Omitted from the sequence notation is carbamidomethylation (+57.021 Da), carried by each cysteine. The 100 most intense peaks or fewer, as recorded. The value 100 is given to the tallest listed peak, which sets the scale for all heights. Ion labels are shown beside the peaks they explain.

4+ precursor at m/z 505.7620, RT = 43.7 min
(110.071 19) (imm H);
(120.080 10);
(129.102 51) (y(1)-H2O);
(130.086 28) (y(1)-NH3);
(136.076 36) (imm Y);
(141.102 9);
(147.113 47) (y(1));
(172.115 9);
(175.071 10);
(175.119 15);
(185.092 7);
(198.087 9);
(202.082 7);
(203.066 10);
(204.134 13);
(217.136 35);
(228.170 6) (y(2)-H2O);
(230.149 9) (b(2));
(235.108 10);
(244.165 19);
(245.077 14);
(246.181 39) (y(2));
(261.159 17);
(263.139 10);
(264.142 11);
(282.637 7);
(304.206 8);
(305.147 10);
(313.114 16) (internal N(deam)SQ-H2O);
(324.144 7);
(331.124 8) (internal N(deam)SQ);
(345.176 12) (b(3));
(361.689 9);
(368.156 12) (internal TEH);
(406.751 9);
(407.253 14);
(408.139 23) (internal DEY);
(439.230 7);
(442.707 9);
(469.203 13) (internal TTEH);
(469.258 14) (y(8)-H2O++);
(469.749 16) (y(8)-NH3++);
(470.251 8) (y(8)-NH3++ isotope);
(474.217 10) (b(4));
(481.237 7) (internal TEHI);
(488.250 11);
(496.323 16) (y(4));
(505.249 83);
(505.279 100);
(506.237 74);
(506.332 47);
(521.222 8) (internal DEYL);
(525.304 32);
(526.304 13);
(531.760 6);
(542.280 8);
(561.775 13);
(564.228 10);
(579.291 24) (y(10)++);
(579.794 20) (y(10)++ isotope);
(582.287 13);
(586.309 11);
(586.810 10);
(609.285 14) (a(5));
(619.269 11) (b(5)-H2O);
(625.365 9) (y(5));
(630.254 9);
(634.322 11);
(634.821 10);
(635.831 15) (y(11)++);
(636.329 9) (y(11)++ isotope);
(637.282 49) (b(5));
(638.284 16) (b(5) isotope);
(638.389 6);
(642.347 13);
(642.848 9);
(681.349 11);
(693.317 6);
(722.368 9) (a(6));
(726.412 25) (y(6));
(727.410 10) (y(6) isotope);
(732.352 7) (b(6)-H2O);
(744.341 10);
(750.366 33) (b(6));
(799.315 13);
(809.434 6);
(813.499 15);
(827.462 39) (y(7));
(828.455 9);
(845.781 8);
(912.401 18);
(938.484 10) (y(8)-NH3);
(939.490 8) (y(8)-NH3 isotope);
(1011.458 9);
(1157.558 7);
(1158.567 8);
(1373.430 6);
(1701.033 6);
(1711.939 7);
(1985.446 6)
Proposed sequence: TKDEYLIN(deam)SQTTEHIVK (0.60); or TKDEYLINSQ(deam)TTEHIVK (0.40)
The doubt is over which residue is modified.
Protein: Isoleucine--tRNA ligase, mitochondrial (IARS2, Q9NSE4); Residues: 539-555; Precursor neutral mass: 2019.019 Da

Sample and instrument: Origin (species): Homo sapiens. Conditions of this sample: clinical group: histologically normal; time: adult; material: retina; extract: basic reversed-phase peptide fractionation; method: basic reversed-phase fractionation, LTQ Orbitrap Elite; fraction: 23. Protease used: trypsin. The fragments were produced by HCD.